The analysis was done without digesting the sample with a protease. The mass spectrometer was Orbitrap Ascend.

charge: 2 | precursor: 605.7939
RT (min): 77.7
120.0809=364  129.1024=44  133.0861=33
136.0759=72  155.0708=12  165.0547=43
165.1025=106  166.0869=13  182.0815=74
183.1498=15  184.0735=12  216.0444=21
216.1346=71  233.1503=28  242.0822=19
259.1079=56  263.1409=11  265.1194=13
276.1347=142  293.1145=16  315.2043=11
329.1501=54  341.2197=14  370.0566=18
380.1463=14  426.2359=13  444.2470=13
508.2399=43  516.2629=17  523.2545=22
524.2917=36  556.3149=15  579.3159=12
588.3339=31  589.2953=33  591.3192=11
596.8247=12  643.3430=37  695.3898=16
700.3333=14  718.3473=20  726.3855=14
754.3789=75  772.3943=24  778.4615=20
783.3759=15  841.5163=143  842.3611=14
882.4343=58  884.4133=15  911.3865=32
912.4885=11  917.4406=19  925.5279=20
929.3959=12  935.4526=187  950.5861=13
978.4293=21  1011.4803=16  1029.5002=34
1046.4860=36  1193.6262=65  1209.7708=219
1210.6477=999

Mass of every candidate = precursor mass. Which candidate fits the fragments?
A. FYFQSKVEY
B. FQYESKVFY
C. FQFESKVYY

Selected: B, FQYESKVFY.

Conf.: high
Peak identities: imm(F) (120.0809) | imm(Y) (136.0759) | y1+ (182.0815) | b2-NH3+ (259.1079) | b2+ (276.1347) | int SKV (315.2043) | y2+ (329.1501) | int YES (380.1463) | int ESKV (444.2470) | int YESK (508.2399) | y8-H2O++ (523.2545) | y4+ (556.3149) | y5+ (643.3430) | y6-H2O+ (754.3789) | y6+ (772.3943) | b6+ (783.3759) | b7+ (882.4343) | y7-H2O+ (917.4406) | y7+ (935.4526) | b8-H2O+ (1011.4803) | b8+ (1029.5002) | y8-NH3+ (1046.4860)